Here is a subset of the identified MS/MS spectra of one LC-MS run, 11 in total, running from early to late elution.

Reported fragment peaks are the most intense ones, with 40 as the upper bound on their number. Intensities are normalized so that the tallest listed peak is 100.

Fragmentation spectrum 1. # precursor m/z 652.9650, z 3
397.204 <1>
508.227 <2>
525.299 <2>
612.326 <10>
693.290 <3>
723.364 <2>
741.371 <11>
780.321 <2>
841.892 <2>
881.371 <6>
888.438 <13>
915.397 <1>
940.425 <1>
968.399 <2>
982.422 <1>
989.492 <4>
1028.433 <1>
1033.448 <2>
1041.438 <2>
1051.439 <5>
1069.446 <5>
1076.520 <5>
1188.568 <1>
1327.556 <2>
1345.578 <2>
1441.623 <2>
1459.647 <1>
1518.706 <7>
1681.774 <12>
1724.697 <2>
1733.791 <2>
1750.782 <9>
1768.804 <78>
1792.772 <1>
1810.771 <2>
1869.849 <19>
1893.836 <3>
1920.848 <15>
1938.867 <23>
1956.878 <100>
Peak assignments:
y3	397.204
y4	525.299
y5	612.326
y6-H2O	723.364
y6	741.371
b8	881.371
y7	888.438
b9	968.399
y8	989.492
a10	1041.438
b10-H2O	1051.439
b10	1069.446
y9	1076.520
b12-H2O	1327.556
y13	1518.706
y14	1681.774
y15-H2O	1750.782
y15	1768.804
b16-H2O	1792.772
b16	1810.771
y16	1869.849
precursor	1956.878
Suggested sequence: STSYNRGDSTFESKSYK [99%]

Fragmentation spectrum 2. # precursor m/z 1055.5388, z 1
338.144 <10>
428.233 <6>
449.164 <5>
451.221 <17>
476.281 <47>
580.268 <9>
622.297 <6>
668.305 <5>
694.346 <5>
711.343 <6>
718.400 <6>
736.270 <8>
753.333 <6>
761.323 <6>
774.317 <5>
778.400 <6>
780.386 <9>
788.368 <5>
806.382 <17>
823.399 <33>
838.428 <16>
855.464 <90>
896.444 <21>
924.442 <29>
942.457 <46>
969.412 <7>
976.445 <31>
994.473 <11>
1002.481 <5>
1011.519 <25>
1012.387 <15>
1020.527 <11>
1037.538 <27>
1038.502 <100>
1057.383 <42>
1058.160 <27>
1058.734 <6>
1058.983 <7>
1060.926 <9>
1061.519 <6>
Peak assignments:
b3	338.144
b4	451.221
y4	476.281
b5	580.268
y6	718.400
b7-NH3	806.382
b7	823.399
y7-NH3	838.428
y7	855.464
a8	896.444
b8	924.442
precursor-H2O	1037.538
precursor-NH3	1038.502
Suggested sequence: AEHIESRTL [99%]

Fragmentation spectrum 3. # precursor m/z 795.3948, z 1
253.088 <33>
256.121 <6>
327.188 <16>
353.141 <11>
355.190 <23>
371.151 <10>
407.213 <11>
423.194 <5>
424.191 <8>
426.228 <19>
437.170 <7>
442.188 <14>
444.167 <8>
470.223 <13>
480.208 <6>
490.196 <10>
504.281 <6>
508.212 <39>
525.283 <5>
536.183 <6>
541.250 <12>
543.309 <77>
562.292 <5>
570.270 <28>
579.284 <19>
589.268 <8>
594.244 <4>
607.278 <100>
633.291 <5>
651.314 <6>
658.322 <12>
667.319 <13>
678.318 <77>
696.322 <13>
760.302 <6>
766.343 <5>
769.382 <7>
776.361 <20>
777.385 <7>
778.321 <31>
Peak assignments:
b2	253.088
int(PSAV)	355.190
int(DPSA)	371.151
int(PSAVA)	426.228
b4	437.170
b5-H2O	490.196
b5	508.212
y6-H2O	525.283
y6	543.309
a6	579.284
b6-H2O	589.268
b6	607.278
y7	658.322
b7	678.318
precursor-H2O	777.385
Suggested sequence: HDPSAVAV [99%]

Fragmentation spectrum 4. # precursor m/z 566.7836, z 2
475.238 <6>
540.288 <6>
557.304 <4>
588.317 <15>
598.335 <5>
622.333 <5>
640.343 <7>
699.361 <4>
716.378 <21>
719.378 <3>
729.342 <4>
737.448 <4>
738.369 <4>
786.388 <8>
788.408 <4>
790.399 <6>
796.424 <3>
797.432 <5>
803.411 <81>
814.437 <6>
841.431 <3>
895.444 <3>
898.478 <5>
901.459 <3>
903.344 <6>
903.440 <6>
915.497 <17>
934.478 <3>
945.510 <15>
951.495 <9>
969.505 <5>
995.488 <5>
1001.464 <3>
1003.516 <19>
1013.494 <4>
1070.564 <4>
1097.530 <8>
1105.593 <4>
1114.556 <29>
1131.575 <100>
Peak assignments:
y3	475.238
y4	588.317
y5	716.378
y6-NH3	786.388
b7-H2O	796.424
y6	803.411
b7	814.437
y7-H2O	898.478
b8	951.495
y8	1003.516
Suggested sequence: ESISQLRHY [99%]

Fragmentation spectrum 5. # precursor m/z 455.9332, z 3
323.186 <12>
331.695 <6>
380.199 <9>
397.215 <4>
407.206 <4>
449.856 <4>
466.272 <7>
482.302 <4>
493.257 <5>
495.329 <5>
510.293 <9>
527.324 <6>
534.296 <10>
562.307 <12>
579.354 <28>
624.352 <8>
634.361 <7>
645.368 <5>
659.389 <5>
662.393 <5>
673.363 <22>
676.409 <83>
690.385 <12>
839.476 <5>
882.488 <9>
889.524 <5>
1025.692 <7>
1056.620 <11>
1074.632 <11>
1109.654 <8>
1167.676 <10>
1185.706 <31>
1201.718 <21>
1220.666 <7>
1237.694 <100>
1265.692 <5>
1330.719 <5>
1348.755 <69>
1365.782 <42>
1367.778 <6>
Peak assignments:
b3-NH3	397.215
y3	466.272
int(PLRK)	495.329
b4-NH3	510.293
b4	527.324
y4	579.354
a5	662.393
b5-NH3	673.363
y5	676.409
b5	690.385
y6	839.476
b8	1056.620
b9-NH3	1167.676
y9-NH3	1220.666
y9	1237.694
precursor	1365.782
Suggested sequence: KERLYPLRKY [99%]

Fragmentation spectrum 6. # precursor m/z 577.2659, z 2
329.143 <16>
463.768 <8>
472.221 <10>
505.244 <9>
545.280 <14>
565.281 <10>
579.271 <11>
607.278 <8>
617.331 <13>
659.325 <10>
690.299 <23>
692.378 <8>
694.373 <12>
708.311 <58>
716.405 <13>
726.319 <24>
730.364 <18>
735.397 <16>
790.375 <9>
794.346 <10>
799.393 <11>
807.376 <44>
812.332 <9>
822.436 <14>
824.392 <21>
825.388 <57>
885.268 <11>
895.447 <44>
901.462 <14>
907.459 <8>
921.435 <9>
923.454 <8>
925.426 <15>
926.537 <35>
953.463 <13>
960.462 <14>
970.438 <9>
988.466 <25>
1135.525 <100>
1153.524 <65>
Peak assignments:
y2	329.143
y4	565.281
b6-H2O	708.311
b6	726.319
b7-H2O	807.376
y6	824.392
b7	825.388
y7	895.447
a8	960.462
b8-H2O	970.438
b8	988.466
precursor	1153.524
Suggested sequence: EEAMKHVYF [99%]

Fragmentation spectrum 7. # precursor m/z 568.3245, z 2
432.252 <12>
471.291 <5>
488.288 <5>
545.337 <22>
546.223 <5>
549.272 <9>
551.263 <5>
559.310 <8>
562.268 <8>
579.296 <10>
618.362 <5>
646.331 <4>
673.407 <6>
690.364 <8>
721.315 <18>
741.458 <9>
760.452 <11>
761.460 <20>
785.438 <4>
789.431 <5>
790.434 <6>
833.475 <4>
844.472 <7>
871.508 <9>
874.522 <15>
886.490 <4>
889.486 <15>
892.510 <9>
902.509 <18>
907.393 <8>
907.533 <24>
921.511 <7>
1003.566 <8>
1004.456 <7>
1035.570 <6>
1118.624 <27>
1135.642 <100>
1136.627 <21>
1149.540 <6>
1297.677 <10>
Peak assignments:
y4	432.252
y5	545.337
precursor-H2O++	559.310
y7	760.452
y8	907.533
precursor	1135.642
precursor 13C	1136.627
Suggested sequence: EVFSKLGLSR [99%]

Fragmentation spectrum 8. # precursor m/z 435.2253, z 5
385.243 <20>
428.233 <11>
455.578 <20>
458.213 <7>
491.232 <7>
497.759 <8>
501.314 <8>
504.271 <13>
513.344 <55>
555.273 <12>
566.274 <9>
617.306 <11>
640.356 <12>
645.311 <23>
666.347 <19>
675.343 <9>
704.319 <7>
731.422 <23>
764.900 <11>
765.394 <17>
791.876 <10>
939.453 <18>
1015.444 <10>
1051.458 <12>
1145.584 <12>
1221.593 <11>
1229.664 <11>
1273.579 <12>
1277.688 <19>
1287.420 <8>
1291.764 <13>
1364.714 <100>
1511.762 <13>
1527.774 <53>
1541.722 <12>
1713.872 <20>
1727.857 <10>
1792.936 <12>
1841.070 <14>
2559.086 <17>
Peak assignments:
y3	385.243
y11+++	455.578
y4	513.344
a5	617.306
b5	645.311
y6	731.422
y10	1277.688
y11	1364.714
y12	1527.774
y13	1713.872
Suggested sequence: WKGSWYSMRKMSMKIRP [90%]

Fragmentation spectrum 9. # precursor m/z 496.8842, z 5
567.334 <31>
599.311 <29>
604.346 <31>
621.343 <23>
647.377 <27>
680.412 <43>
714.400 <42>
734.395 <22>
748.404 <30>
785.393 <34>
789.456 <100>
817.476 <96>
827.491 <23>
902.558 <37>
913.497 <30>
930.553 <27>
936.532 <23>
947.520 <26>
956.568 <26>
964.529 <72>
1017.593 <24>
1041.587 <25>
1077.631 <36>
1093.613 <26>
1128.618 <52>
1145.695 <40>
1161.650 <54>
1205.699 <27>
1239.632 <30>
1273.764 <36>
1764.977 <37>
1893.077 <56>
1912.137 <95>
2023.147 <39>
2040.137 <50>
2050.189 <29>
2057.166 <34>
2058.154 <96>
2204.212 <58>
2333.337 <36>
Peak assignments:
int(PGRQK)	567.334
y5	599.311
y10++	621.343
int(PGRQKI)	680.412
y6	785.393
y7	913.497
y8	1041.587
y9	1128.618
y17-H2O	2040.137
y17	2058.154
y19	2333.337
Suggested sequence: FKFPGRQKIHISKKWGFTKF [90%]

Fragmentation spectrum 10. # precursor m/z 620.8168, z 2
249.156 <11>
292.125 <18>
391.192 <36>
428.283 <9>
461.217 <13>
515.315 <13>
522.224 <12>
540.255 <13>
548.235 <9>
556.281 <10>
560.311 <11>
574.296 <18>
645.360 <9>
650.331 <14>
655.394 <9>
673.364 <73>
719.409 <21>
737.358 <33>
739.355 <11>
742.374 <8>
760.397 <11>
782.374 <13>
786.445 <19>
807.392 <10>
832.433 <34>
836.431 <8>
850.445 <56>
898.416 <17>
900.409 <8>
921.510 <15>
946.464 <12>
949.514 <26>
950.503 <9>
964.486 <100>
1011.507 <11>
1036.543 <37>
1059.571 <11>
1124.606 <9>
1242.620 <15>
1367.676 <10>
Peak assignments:
a2	249.156
y2	292.125
b3	391.192
int(KSLV)	428.283
int(NMKS)	461.217
b4	522.224
b5	650.331
y6	719.409
b6	737.358
b7-H2O	832.433
b7	850.445
a8	921.510
y8-H2O	946.464
b8	949.514
b8 13C	950.503
y8	964.486
b9	1036.543
y9-H2O	1059.571
Suggested sequence: YINMKSLVSW [99%]

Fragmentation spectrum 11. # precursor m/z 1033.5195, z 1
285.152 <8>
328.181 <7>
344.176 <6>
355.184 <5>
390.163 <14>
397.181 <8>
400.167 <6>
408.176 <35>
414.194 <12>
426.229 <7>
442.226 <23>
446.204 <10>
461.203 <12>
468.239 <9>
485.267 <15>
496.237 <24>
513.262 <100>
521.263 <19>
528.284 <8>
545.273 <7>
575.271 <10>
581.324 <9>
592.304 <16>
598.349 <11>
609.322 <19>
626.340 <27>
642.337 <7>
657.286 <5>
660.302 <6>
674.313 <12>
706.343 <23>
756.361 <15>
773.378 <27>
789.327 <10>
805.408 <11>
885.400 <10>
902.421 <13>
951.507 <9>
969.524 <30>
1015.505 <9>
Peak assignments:
int(VNA)	285.152
b3	328.181
y3-CH4SO	344.176
y3-H2O	390.163
y3	408.176
b4	442.226
int(NAIM[Oxidation])	446.204
int(AIM[Oxidation]E)	461.203
a5	485.267
b5-NH3	496.237
b5	513.262
y4	521.263
y5	592.304
a6	598.349
b6-NH3	609.322
b6	626.340
y6-CH4SO	642.337
y6	706.343
b7-NH3	756.361
b7	773.378
y7	805.408
b8-NH3	885.400
b8	902.421
precursor-CH4SO	969.524
precursor-H2O	1015.505
Suggested sequence: DIVNAIM[Oxidation]EL [99%]

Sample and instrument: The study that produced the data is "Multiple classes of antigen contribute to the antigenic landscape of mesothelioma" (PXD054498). Sampled organism(s): Homo sapiens. Digestion: none; peptides measured without protease treatment. Measured on Bruker Daltonics timsTOF series.